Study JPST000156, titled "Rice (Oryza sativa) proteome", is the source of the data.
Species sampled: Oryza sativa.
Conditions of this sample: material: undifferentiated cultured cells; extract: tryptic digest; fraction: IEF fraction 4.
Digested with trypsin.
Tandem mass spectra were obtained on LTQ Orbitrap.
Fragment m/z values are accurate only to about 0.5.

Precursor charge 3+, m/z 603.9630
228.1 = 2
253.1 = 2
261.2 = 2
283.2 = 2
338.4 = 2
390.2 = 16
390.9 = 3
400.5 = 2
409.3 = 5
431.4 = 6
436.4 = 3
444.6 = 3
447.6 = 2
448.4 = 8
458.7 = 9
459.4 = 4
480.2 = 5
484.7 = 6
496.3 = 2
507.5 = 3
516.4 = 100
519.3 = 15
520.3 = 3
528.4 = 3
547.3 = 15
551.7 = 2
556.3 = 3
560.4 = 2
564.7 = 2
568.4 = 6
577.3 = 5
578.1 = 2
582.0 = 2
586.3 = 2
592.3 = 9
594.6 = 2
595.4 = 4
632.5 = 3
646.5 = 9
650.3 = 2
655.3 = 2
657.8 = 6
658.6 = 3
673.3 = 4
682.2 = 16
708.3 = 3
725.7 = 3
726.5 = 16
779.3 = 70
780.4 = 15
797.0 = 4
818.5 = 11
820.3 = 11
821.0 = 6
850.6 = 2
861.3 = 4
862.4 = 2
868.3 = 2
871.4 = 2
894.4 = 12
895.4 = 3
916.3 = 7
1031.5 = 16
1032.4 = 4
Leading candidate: GLGMHVIAHDPYASADR
Certainty: 99%
PTMs: none | Calculated mass: 1808.8628 Da | Error: +2.4 ppm | Intensity explained: 74% | Order not fixed by the main ion series: G1-L2, G3-M4, A8-H9, A13-D16
Ions assigned:
| m/z | ion |
|---|---|
| 519.3 | y5 |
| 682.2 | y6 +Y |
| 779.3 | y7 +P |
| 894.4 | y8 +D |
| 447.6 | y8^2 |
| 657.8 | y12^2 |
| 726.5 | y13^2 +H |
| 820.3 | y15^2 +GM |
| 547.3 | y15^3 |
| 496.3 | b5 |
| 595.4 | b6 +V |
| 708.3 | b7 +I |
| 916.3 | b9 +AH |
| 458.7 | b9^2 |
| 564.7 | b11^2 +DP |
| 646.5 | b12^2 +Y |
| 818.5 | b16^2 |
| 577.3 | b6-18 |
| 390.2 | b8^2 or y7^2 |
| 516.4 | y9^2 or b10^2 |
| 1031.5 | b10 or y9 |
| 520.3 | y5+i |
| 780.4 | y7+i |
| 895.4 | y8+i |